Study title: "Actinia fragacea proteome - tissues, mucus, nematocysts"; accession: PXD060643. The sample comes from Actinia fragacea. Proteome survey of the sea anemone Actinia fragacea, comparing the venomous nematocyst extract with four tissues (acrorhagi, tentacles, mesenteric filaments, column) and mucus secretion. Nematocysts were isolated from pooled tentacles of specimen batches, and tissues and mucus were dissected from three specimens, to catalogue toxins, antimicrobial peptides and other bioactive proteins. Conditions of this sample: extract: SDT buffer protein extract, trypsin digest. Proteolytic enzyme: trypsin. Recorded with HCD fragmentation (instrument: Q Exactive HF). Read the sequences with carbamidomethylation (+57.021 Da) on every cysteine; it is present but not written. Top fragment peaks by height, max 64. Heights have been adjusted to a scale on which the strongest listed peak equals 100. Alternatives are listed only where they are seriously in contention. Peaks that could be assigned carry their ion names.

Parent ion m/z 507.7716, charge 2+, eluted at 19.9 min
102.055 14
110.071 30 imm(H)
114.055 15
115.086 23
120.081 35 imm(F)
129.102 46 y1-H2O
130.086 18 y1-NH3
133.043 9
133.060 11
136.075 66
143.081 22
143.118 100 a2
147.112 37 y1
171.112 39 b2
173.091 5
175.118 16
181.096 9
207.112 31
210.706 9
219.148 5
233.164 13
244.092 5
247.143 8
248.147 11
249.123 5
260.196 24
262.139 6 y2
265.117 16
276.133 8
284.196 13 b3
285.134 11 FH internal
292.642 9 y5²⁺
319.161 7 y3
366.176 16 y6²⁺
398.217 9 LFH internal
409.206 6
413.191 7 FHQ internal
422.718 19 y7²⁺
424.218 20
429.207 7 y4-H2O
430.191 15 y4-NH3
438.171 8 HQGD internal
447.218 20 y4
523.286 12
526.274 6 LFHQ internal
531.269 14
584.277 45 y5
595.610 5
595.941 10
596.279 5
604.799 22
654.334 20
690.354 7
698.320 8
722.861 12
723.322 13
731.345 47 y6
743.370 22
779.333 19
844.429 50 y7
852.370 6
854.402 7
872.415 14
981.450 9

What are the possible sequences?
- GILFHQGDK (0.99)
Likely co-fragmented peptide: AAEGYVGGYK, 2+, precursor 507.75. Ions: b2 = 143.081; y4 = 424.218; y5 = 523.286; y7 = 743.370; y8 = 872.415